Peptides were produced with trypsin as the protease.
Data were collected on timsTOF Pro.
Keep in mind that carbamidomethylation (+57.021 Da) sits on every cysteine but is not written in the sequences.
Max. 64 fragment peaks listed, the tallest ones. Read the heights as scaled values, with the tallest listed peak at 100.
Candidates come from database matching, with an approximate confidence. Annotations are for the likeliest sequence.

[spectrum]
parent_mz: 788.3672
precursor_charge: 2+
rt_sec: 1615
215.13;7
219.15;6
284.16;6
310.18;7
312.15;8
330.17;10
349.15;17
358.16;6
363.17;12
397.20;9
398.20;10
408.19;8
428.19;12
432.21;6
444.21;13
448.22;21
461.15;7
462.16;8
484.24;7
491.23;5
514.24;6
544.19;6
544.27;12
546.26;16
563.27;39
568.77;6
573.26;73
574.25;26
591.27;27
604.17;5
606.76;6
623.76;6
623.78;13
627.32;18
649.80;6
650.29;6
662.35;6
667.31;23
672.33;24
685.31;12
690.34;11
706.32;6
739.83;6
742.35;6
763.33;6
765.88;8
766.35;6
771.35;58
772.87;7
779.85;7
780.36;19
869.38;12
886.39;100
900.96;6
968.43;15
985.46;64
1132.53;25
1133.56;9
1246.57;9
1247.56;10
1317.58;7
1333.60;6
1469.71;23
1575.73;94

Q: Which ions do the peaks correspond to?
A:
y2: 310.18
y3: 397.20
y4: 484.24
y6: 685.31
y8: 886.39
y9: 985.46
y10: 1132.53
y11: 1246.57
y11^2: 623.78
y12: 1333.60
y12^2: 667.31
b3: 330.17
b4: 444.21
b5: 591.27
b6: 690.34
y9-17: 968.43
b3-18: 312.15
b5-18: 573.26
b5-17: 574.25
b6-18: 672.33
a6: 662.35
precursor-17^2: 779.85
precursor: 1575.73
SNF internal: 349.15
SNFV internal: 448.22

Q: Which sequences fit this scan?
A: ELSNFVNSNSSSYK, 0.99

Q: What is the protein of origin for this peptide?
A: TonB-dependent maltose outer membrane transporter malA (malA, A0A0H3C8W8), residues 716 to 729.

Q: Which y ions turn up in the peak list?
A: y2, y3, y4, y6, y8, y9, y10, y11 and y12.